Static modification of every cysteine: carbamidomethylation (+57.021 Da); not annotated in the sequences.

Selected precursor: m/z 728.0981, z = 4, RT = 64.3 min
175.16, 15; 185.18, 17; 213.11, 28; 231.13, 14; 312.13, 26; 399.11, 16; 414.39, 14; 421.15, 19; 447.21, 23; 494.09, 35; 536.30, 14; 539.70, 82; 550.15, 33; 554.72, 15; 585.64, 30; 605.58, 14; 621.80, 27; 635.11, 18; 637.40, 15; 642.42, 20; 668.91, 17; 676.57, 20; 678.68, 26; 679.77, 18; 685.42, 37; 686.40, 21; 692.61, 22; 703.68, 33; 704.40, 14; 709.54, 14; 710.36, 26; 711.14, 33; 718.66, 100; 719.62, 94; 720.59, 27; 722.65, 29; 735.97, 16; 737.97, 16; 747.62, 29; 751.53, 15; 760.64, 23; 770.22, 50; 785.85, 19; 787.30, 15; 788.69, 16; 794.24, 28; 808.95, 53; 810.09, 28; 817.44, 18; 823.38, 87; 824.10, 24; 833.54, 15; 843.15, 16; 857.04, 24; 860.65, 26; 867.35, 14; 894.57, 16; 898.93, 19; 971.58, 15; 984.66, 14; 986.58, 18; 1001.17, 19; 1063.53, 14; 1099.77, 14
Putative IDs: {"ETVLPEHDTGTLPDYAALSEQGHSWR": "99%"}
Molecular formula: C127H189N35O44
Calculated monoisotopic mass: 2908.3628 Da
Precursor error: +0.2 ppm
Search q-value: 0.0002
Order not fixed by the main ion series: E1-T2, V3-L4, P5-L12, D14-A17, S19-E20, G22-W25
Assigned peaks:
y(22)³⁺	823.38
y(14)³⁺	539.70
y(14)²⁺	808.95
y(6)	770.22
y(8)²⁺	494.09
y(9)²⁺	550.15
y(4) or y(10)²⁺	585.64
b(2)-H2O	213.11
b(3)-H2O	312.13
y(13)²⁺	760.64
y(5)	642.42
y(8)	986.58
y(1)	175.16
b(2)	231.13

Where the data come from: Organism: Methylorubrum extorquens PA1. Recorded for this sample: strain: PA1; material: bacterial cells; setting: in planta (Arabidopsis thaliana phyllosphere). The protease used was trypsin. Acquisition: HCD on Orbitrap Fusion. MS2 resolution: low (0.5 m/z tolerance).